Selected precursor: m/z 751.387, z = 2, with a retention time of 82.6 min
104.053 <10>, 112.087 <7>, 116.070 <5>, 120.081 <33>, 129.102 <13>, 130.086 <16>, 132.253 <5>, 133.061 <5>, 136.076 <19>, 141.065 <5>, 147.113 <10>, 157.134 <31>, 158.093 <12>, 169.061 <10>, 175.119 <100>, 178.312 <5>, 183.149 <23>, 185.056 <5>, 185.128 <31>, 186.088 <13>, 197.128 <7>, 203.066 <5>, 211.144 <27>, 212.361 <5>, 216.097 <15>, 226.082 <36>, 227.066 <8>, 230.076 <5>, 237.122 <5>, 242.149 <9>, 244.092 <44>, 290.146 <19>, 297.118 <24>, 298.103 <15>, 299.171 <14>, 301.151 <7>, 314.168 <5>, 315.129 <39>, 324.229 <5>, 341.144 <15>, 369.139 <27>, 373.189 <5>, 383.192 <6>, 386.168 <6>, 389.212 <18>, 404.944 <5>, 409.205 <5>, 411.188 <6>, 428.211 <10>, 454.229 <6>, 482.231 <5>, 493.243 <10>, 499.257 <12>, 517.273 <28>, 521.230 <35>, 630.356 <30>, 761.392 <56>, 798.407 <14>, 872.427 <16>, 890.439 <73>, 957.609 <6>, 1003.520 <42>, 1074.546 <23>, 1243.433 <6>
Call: LANEALEMLQVDR
Reliability: confident
Modifications: none
Molecular formula: C63H108N18O22S
Calculated monoisotopic mass: 1500.7606 Da
Bond coverage: 11 of 12
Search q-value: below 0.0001
Source protein: Holliday junction branch migration complex subunit RuvB (ruvB, A0A0B6ACW7)
Residues: 244-256
Measured neutral mass: 1500.759 Da
Order taken from the database: L1-A2
Ions assigned: 104.053 -> immonium M | 112.087 -> immonium R-17 | 157.134 -> a(2) | 158.093 -> y(1)-17 | 175.119 -> y(1) | 185.128 -> b(2) | 186.088 -> int. AN | 216.097 -> int. NE-28 | 226.082 -> int. NE-18 | 242.149 -> int. LQ | 244.092 -> int. NE | 290.146 -> y(2) | 297.118 -> int. ANE-18 | 299.171 -> b(3) | 314.168 -> int. EAL | 315.129 -> int. ANE | 373.189 -> int. MLQ | 386.168 -> int. ANEA | 389.212 -> y(3) | 411.188 -> b(4)-17 | 428.211 -> b(4) | 482.231 -> b(5)-17 | 499.257 -> b(5) | 517.273 -> y(4) | 630.356 -> y(5) | 761.392 -> y(6) | 872.427 -> b(8) | 890.439 -> y(7) | 1003.520 -> y(8) | 1074.546 -> y(9)

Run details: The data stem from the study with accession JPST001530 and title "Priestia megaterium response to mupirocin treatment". Species of origin: Priestia megaterium NBRC 15308 = ATCC 14581. The sample: strain: NBRC 15308 (ATCC 14581). The digest was prepared with trypsin. Run on Q Exactive.